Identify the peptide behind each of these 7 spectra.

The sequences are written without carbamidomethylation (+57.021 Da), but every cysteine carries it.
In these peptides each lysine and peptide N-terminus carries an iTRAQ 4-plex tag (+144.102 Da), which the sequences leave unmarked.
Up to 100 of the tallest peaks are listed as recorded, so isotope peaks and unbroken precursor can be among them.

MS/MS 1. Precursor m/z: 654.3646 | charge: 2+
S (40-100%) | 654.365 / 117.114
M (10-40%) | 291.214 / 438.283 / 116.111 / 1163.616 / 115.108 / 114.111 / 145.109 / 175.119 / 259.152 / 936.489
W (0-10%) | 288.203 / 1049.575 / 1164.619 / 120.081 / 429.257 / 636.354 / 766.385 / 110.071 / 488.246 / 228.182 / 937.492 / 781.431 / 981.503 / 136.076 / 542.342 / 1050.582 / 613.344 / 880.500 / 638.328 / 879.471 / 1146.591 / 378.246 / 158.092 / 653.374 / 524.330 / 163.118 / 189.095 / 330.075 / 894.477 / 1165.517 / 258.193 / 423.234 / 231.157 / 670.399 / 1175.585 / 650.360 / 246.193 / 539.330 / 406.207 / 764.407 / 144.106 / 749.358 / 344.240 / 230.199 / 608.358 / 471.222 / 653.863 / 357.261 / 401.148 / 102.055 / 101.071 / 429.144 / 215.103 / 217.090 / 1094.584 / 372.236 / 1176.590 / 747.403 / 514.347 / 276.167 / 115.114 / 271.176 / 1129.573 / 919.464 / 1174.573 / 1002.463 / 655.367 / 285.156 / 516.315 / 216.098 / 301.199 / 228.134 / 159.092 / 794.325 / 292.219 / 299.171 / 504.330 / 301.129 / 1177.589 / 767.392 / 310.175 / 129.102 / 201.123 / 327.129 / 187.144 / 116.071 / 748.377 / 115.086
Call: NLGIQSQFTR
Estimated probability: 0.99
Calculated monoisotopic mass: 1306.7115 Da | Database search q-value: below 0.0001 | Taxon: Mus musculus
Annotated peaks: y1 = 175.119, y2 = 276.167, y3 = 423.234, y5 = 638.328, y6 = 766.385, y7 = 879.471, y8 = 936.489, y9 = 1049.575, b1 = 259.152, b2 = 372.236, b3 = 429.257, b4 = 542.342, b5 = 670.399, y1-NH3 = 158.092, y3-NH3 = 406.207, y6-H2O = 748.377, y6-NH3 = 749.358, y8-NH3 = 919.464, b4-H2O = 524.330, a1 = 231.157, a2 = 344.240, a4 = 514.347, parent 2+ = 654.365, internal GIQ = 299.171, imm. Q = 101.071, imm. F = 120.081, intact tag = 145.109, reporter ion = 114.111, reporter ion = 115.108, reporter ion = 115.114, reporter ion = 116.111, reporter ion = 117.114, y6 M+1 = 767.392, y8 M+1 = 937.492, y9 M+1 = 1050.582

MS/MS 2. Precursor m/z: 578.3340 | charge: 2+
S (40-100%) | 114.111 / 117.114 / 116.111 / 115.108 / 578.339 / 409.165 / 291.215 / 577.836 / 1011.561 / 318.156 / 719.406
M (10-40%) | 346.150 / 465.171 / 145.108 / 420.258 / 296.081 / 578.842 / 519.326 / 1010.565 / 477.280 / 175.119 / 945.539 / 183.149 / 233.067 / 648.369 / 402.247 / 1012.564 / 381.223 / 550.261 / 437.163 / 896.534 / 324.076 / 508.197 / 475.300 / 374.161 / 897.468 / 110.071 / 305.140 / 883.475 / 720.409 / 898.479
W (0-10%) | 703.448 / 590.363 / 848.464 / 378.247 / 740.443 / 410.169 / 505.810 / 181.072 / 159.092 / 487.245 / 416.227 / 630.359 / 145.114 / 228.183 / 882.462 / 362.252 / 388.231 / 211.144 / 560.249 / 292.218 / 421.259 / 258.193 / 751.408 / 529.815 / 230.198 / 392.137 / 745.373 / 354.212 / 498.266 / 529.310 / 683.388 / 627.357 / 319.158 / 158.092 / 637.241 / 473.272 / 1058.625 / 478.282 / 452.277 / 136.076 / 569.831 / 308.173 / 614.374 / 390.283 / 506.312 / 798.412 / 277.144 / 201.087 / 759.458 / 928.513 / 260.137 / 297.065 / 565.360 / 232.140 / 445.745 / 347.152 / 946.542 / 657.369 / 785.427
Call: DGVLQQPVR
Estimated probability: 0.90
Calculated monoisotopic mass: 1154.6530 Da | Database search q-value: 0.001 | Taxon: Mus musculus
Annotated peaks: y1 = 175.119, y5 = 627.357, y6 = 740.443, y7 2+ = 420.258, y8 = 896.534, b1 = 260.137, b3 = 416.227, b4 = 529.310, b5 = 657.369, b6 = 785.427, y1-NH3 = 158.092, y3-NH3 = 354.212, a1 = 232.140, a3 = 388.231, intact tag = 145.108, reporter ion = 114.111, reporter ion = 115.108, reporter ion = 116.111, reporter ion = 117.114

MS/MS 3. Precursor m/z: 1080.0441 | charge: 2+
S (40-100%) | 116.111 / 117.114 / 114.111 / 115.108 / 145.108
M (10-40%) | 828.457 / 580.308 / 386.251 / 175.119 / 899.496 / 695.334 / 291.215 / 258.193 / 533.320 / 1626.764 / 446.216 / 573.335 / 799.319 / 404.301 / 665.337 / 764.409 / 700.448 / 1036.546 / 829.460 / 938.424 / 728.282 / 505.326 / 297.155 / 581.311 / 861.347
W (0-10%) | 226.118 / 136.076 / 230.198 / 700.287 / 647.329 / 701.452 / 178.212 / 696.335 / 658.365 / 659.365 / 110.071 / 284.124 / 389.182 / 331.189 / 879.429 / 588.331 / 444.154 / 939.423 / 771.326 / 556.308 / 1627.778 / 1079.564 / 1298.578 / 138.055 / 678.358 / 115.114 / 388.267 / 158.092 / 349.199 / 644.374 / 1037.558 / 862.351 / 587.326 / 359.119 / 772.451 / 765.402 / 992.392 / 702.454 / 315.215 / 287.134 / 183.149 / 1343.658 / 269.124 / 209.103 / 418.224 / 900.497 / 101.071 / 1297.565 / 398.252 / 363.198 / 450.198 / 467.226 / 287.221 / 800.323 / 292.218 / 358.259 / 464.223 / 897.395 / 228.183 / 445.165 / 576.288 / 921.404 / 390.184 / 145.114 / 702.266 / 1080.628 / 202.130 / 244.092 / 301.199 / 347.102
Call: IQFPGECFHAPSAPITSR
Estimated probability: 0.99
Calculated monoisotopic mass: 2158.0751 Da | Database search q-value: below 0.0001 | Taxon: Mus musculus
Annotated peaks: y1 = 175.119, y3 = 363.198, y5 = 573.335, y6 = 644.374, y8 = 828.457, y9 = 899.496, y10 = 1036.546, y12 = 1343.658, y15 = 1626.764, b1 = 258.193, b2 = 386.251, b3 = 533.320, y1-NH3 = 158.092, y5-NH3 = 556.308, a1 = 230.198, a2 = 358.259, a3 = 505.326, internal PGE = 284.124, internal GEC = 347.102, internal PGEC = 444.154, internal CFH = 445.165, internal PGECFH = 728.282, imm. Q = 101.071, imm. H = 110.071, intact tag = 145.108, reporter ion = 114.111, reporter ion = 115.108, reporter ion = 115.114, reporter ion = 116.111, reporter ion = 117.114, y8 M+1 = 829.460, y9 M+1 = 900.497, y10 M+1 = 1037.558, y15 M+1 = 1627.778

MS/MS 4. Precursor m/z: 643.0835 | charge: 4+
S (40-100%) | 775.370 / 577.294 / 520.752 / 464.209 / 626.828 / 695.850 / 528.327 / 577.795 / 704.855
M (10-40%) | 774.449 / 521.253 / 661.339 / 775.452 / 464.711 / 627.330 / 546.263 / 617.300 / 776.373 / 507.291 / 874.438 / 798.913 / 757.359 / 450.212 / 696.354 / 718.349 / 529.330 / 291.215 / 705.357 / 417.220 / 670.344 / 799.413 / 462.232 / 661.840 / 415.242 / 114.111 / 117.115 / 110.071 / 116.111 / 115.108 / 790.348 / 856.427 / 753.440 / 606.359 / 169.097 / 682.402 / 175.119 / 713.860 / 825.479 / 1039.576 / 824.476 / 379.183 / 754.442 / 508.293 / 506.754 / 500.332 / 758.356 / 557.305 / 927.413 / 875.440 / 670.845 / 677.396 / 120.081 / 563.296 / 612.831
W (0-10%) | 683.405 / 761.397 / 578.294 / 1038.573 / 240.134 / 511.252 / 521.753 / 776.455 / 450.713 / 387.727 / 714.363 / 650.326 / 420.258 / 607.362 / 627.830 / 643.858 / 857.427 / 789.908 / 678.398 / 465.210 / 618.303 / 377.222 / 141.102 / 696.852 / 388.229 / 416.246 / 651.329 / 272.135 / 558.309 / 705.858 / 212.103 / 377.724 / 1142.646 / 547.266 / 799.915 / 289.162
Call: STEPCAHLLVSSIGVVGTAEQNR
Estimated probability: 0.99
Calculated monoisotopic mass: 2568.3088 Da | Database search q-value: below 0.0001
Annotated peaks: y1 = 175.119, y2 = 289.162, y3 = 417.220, y4 = 546.263, y5 = 617.300, y6 = 718.349, y7 = 775.370, y8 = 874.438, b3 = 462.232, b6 = 790.348, b7 = 927.413, b7 2+ = 464.209, b8 2+ = 520.752, b9 2+ = 577.294, b10 2+ = 626.828, b11 2+ = 670.344, b12 2+ = 713.860, b14 2+ = 798.913, y2-NH3 = 272.135, y7-H2O = 757.359, y7-H2O 2+ = 379.183, y8-H2O = 856.427, b11-H2O 2+ = 661.339, b12-H2O 2+ = 704.855, b13-H2O 2+ = 761.397, b14-H2O 2+ = 789.908, imm. H = 110.071, reporter ion = 114.111, reporter ion = 115.108, reporter ion = 116.111, reporter ion = 117.115, b7 2+ M+1 = 464.711, b7 2+ M+2 = 465.210, b8 2+ M+1 = 521.253, b8 2+ M+2 = 521.753, y4 M+1 = 547.266, b9 2+ M+1 = 577.795, b9 2+ M+2 = 578.294, y5 M+1 = 618.303, b10 2+ M+1 = 627.330, b10 2+ M+2 = 627.830, b11-H2O 2+ M+1 = 661.840, b11 2+ M+1 = 670.845, b12-H2O 2+ M+1 = 705.357, b12-H2O 2+ M+2 = 705.858, b12 2+ M+1 = 714.363, y7-H2O M+1 = 758.356, y7 M+1 = 776.373, b14 2+ M+1 = 799.413, b14 2+ M+2 = 799.915, y8-H2O M+1 = 857.427, y8 M+1 = 875.440

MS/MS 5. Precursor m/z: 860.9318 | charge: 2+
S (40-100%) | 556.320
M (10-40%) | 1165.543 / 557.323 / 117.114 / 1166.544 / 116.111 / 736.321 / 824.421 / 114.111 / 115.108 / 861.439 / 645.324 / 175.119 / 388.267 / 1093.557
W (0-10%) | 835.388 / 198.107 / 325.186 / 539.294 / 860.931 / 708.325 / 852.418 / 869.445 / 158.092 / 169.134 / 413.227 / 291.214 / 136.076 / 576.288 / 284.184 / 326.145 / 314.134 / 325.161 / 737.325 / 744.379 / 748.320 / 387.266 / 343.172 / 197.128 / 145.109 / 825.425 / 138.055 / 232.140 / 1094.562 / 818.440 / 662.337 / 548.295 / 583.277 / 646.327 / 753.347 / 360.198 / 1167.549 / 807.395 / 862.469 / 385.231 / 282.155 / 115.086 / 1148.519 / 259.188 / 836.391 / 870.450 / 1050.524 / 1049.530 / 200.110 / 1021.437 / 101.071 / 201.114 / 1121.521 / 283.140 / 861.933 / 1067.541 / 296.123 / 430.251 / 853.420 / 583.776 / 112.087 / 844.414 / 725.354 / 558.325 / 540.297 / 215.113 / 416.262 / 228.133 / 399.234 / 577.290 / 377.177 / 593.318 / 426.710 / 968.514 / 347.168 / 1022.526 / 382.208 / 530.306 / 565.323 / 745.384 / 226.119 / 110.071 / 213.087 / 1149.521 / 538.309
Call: REYCVPTDPVQGR
Estimated probability: 0.99
Calculated monoisotopic mass: 1719.8484 Da | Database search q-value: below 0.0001 | Taxon: Mus musculus
Annotated peaks: y1 = 175.119, y2 = 232.140, y3 = 360.198, y5 = 556.320, y8 = 869.445, y9 = 968.514, b2 = 430.251, b3 = 593.318, b4 = 753.347, b5 = 852.418, b7 = 1050.524, b8 = 1165.543, b8 2+ = 583.277, y1-NH3 = 158.092, y2-NH3 = 215.113, y3-NH3 = 343.172, y5-NH3 = 539.294, y8-NH3 2+ = 426.710, b2-NH3 = 413.227, b3-NH3 = 576.288, b4-NH3 = 736.321, b5-NH3 = 835.388, b8-NH3 = 1148.519, a3 = 565.323, a4 = 725.354, a5 = 824.421, a7 = 1022.526, parent 2+ = 860.931, internal VP-CO = 169.134, internal VP = 197.128, internal DP = 213.087, internal VQ = 228.133, internal PTD-H2O = 296.123, internal PTD = 314.134, internal PVQ = 325.186, internal PVQG = 382.208, imm. Q = 101.071, imm. R-NH3 = 112.087, imm. Y = 136.076, intact tag = 145.109, reporter ion = 114.111, reporter ion = 115.108, reporter ion = 116.111, reporter ion = 117.114, y5-NH3 M+1 = 540.297, y5 M+1 = 557.323, y5 M+2 = 558.325, b3-NH3 M+1 = 577.290, b8 2+ M+1 = 583.776, b4-NH3 M+1 = 737.325, a5 M+1 = 825.425, b5-NH3 M+1 = 836.391, b5 M+1 = 853.420, parent 2+ M+1 = 861.439, parent 2+ M+2 = 861.933, y8 M+1 = 870.450, b8-NH3 M+1 = 1149.521, b8 M+1 = 1166.544, b8 M+2 = 1167.549

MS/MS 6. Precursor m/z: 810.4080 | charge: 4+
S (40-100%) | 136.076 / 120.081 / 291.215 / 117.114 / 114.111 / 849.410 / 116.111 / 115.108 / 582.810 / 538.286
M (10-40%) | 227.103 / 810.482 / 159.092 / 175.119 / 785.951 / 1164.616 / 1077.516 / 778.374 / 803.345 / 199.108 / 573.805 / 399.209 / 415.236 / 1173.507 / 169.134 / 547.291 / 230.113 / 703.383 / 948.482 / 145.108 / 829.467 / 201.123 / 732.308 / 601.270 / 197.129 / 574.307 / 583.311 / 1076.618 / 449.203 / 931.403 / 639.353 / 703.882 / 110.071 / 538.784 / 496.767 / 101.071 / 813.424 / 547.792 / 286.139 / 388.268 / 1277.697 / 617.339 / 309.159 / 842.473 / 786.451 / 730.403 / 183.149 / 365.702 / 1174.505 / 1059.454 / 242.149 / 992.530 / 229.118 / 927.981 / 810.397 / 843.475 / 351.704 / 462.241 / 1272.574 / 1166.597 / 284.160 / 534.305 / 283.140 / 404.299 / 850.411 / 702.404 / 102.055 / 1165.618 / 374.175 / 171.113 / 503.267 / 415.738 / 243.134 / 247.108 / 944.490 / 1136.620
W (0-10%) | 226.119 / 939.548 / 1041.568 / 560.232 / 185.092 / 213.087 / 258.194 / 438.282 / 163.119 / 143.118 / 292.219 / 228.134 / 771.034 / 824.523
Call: SRDQVVYTAIQYGIDIVNQQAMSDSHR
Estimated probability: 0.99
Calculated monoisotopic mass: 3237.5959 Da | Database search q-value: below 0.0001 | Taxon: Mus musculus
Annotated peaks: y1 = 175.119, y3 = 399.209, y5 = 601.270, y6 = 732.308, y7 = 803.345, y8 = 931.403, y9 = 1059.454, y10 = 1173.507, y11 = 1272.574, b3 = 503.267, b5 = 730.403, b5 2+ = 365.702, b6 = 829.467, b6 2+ = 415.236, b7 = 992.530, b7 2+ = 496.767, b8 2+ = 547.291, b9 = 1164.616, b9 2+ = 582.810, b10 = 1277.697, b10 2+ = 639.353, b11 2+ = 703.383, b13 2+ = 813.424, b3-H2O 2+ = 243.134, b8-H2O 2+ = 538.286, b9-H2O 2+ = 573.805, a5 = 702.404, a9 = 1136.620, internal GID = 286.139, internal YGID = 449.203, imm. Q = 101.071, imm. H = 110.071, imm. Y = 136.076, intact tag = 145.108, reporter ion = 114.111, reporter ion = 115.108, reporter ion = 116.111, reporter ion = 117.114, b6 2+ M+1 = 415.738, b8-H2O 2+ M+1 = 538.784, b8 2+ M+1 = 547.792, b9-H2O 2+ M+1 = 574.307, b9 2+ M+1 = 583.311, b11 2+ M+1 = 703.882, b9 M+1 = 1165.618, y10 M+1 = 1174.505

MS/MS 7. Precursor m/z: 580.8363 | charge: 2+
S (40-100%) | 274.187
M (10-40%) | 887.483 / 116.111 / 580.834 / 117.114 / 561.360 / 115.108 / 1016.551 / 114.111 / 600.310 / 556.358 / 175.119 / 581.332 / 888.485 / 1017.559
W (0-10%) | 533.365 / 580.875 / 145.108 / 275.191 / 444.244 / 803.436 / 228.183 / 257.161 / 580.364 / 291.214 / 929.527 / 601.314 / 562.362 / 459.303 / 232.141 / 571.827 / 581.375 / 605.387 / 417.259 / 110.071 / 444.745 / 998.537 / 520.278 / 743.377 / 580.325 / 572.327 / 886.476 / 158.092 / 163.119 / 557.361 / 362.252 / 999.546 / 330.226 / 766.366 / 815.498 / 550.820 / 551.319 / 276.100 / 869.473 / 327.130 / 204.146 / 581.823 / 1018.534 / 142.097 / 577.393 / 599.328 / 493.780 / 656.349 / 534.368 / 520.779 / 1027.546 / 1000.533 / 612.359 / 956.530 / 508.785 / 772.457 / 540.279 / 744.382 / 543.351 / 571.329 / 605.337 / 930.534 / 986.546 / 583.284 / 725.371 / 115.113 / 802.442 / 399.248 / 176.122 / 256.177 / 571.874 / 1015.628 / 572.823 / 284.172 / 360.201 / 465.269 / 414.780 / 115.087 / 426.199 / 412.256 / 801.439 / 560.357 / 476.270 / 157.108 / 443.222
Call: SGKPGGDVR
Estimated probability: 0.95
Calculated monoisotopic mass: 1159.6553 Da | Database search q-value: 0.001 | Taxon: Mus musculus
Annotated peaks: y1 = 175.119, y2 = 274.187, y6 = 600.310, y8 = 929.527, y8 2+ = 465.269, b1 = 232.141, b3 = 561.360, b6 = 772.457, b7 = 887.483, b7 2+ = 444.244, b8 = 986.546, b8 2+ = 493.780, y1-H2O = 157.108, y1-NH3 = 158.092, y2-H2O = 256.177, y2-NH3 = 257.161, y6-NH3 = 583.284, b3-H2O = 543.351, b7-H2O = 869.473, a1 = 204.146, a3 = 533.365, parent-H2O 2+ = 571.827, parent 2+ = 580.834, internal PGGD = 327.130, internal GK = 330.226, internal PGGDV = 426.199, intact tag = 145.108, reporter ion = 114.111, reporter ion = 115.108, reporter ion = 115.113, reporter ion = 116.111, reporter ion = 117.114, y1 M+1 = 176.122, y2 M+1 = 275.191, b7 2+ M+1 = 444.745, a3 M+1 = 534.368, b3 M+1 = 562.362, parent-H2O 2+ M+1 = 572.327, parent 2+ M+1 = 581.332, y6 M+1 = 601.314, b7 M+1 = 888.485, y8 M+1 = 930.534

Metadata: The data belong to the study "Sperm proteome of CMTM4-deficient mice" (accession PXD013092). Sampled organism(s): Mus musculus. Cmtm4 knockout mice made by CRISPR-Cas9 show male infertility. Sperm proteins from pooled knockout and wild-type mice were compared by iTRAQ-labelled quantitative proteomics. Experimental condition: material: sperm; itraq mix: Cmtm4 knockout and wild type. The protein sample was treated with trypsin for digestion. Mass spectrometer: Q Exactive.